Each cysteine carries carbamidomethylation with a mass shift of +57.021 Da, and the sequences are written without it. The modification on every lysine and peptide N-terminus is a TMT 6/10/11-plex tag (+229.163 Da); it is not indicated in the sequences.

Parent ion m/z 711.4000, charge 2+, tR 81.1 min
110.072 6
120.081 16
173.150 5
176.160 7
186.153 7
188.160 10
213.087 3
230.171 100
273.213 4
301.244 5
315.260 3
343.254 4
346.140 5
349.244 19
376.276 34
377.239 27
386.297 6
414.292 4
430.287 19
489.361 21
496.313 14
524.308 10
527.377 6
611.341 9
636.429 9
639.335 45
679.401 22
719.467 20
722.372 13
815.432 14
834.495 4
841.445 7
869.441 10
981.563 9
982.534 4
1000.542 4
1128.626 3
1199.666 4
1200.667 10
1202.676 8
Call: FFDM[Oxidation]FLK - almost certain
Monoisotopic mass: 1420.7830 Da | Share of listed intensity explained: 72% | Bond coverage: 6 of 6 | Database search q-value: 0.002
Ions assigned: {"230.171": "tag ion", "639.335": "b3", "376.276": "y1", "377.239": "b1", "679.401": "parent-64^2", "489.361": "y2", "719.467": "y4-64", "349.244": "a1", "120.081": "imm(F)", "496.313": "a2", "722.372": "b4-64", "869.441": "b5-64", "524.308": "b2", "636.429": "y3", "981.563": "y6-64", "611.341": "a3", "834.495": "y5-64"}

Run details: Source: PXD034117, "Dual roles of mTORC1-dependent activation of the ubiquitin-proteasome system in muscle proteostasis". The biological material was derived from Mus musculus. Conditions of this sample: material: skeletal muscle. Digestion enzyme: trypsin. Recorded on Q Exactive HF.